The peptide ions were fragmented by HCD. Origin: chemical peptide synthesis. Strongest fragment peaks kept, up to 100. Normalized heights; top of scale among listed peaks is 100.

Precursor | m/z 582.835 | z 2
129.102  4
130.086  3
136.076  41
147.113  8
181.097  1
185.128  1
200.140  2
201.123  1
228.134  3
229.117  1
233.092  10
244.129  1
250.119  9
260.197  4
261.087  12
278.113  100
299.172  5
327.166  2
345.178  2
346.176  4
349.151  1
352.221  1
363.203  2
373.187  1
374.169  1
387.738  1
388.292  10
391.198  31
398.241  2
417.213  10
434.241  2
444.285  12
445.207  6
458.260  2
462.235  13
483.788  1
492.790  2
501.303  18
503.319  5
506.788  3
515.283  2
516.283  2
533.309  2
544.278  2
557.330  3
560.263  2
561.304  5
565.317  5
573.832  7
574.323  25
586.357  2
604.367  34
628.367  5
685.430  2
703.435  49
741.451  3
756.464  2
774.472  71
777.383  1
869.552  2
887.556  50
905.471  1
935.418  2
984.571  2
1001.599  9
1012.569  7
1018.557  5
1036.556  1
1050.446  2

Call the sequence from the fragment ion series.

Precursor m/z 582.835 at 2+ works out to 1163.655 Da neutral mass.

y ions: C-terminus first, starting mass water plus a proton (19.018):
y1 147.113: +128.095 = K
y2 260.197: +113.084 = L/I
y3 388.292: +128.095 = K
y4 503.319: +115.027 = D
y5 604.367: +101.048 = T
y6 703.435: +99.068 = V
y7 774.472: +71.037 = A
y8 887.556: +113.084 = L/I
y9 1001.599: +114.043 = N
Remainder from the last y ion to MH+: 163.06 = Y

b ions read from the N-terminal end; the starting point is a proton (1.007):
b2 278.113: +277.106 = tentatively N + Y, order unknown
b3 391.198: +113.085 = L/I
b4 462.235: +71.037 = A
b5 561.304: +99.069 = V
b7 777.383: +216.079 = tentatively D + T, or E + S, order unknown
b8 905.471: +128.088 = K
b9 1018.557: +113.086 = L/I
Going from the last b ion to the whole peptide (MH+ minus water): 128.10 = K

The match is the peptide YNLAVTDKLK. Its calculated mass is 1163.655 Da. The steps do not tell L from I, so the letters chosen there are not shown by the ladders.

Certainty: 99%
Annotation:
147.113: y1
260.197: y2
388.292: y3
503.319: y4
604.367: y5
703.435: y6
352.221: y6²⁺
774.472: y7
387.738: y7²⁺
887.556: y8
444.285: y8²⁺
1001.599: y9
501.303: y9²⁺
278.113: b2
391.198: b3
462.235: b4
561.304: b5
777.383: b7
905.471: b8
1018.557: b9
129.102: y1-H2O
130.086: y1-NH3
586.357: y5-H2O
685.430: y6-H2O
756.464: y7-H2O
869.552: y8-H2O
984.571: y9-NH3
492.790: y9-NH3²⁺
261.087: b2-NH3
373.187: b3-H2O
374.169: b3-NH3
445.207: b4-NH3
544.278: b5-NH3
250.119: a2
363.203: a3
434.241: a4
533.309: a5
573.832: parent-H2O²⁺
574.323: parent-NH3²⁺
185.128: int. LA
200.140: int. NL-CO
201.123: int. VT
228.134: int. NL
244.129: int. DK
299.172: int. NLA
327.166: int. TDK-H2O
345.178: int. TDK
398.241: int. NLAV
458.260: int. TDKL
136.076: immonium Y